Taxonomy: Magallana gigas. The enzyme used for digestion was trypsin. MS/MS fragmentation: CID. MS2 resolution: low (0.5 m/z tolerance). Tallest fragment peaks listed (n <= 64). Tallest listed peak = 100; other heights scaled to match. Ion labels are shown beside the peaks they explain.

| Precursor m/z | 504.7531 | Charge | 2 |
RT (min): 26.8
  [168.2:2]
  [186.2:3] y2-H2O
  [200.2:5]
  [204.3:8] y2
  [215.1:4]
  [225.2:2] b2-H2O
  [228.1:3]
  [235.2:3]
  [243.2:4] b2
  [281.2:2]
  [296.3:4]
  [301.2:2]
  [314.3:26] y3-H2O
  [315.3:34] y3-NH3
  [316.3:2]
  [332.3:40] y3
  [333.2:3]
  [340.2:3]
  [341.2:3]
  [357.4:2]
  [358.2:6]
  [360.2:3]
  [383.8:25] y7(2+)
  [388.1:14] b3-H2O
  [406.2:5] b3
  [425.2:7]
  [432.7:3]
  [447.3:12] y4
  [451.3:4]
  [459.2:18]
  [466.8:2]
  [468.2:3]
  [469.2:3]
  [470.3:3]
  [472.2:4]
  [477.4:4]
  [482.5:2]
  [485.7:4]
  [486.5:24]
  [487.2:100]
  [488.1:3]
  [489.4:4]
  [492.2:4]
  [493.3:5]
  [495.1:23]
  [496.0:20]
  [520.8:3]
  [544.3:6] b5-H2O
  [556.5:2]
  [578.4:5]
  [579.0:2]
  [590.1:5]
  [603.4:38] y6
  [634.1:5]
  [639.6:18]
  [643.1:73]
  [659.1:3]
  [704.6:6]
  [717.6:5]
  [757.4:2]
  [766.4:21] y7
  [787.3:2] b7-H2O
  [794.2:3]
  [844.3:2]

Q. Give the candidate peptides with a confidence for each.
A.
- ELYVGDQGK: 99%

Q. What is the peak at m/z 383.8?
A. m/z 383.8, ion y7(2+), the last 7 residues (YVGDQGK), charge 2+.